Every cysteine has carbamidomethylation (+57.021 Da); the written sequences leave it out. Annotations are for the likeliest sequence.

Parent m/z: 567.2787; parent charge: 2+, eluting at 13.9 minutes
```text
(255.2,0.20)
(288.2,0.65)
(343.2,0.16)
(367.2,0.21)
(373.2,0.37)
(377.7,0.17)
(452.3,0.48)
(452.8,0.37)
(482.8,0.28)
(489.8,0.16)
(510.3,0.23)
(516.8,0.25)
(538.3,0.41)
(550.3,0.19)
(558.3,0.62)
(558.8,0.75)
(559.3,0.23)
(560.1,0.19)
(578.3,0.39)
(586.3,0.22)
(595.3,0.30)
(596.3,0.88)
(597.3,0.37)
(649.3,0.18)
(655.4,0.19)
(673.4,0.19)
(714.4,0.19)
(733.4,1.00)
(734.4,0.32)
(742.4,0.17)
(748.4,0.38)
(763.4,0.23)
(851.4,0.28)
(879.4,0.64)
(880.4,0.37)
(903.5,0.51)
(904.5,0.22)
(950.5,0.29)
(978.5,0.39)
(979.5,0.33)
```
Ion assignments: y2 255.2 | y5 596.3 | y6 733.4 | y6²⁺ 367.2 | y8 903.5 | y8²⁺ 452.3 | y9²⁺ 516.8 | b3 288.2 | b5 538.3 | b6 595.3 | b7 742.4 | b8 879.4 | b9 978.5 | b9²⁺ 489.8 | a4 373.2 | a5 510.3 | a7 714.4 | a8 851.4 | a9 950.5 | parent-H2O²⁺ 558.3 | y5 M+1 597.3 | y6 M+1 734.4 | b8 M+1 880.4 | y8 M+1 904.5
Top candidate: TEGLHGFHVH, 0.99
Modified residues: none; Molecular formula: C51H72N16O14; Theoretical neutral mass: 1132.5414 Da; Matched intensity: 68%; Bond coverage: 9 of 9; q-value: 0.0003; Source protein: Superoxide dismutase [Cu-Zn] (SOD1, P00441); Location: 40-49; Termini: one end was not made by the enzyme; Order not shown by the fragments: none

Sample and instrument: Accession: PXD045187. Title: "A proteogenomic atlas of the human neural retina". Species sampled: Homo sapiens. Experimental condition: material: neural retina; clinical group: healthy (no visual impairment). Protease for the digest: chymotrypsin. Spectra were acquired on timsTOF Pro 2. Low-resolution MS/MS; allow 0.5 m/z on fragment masses.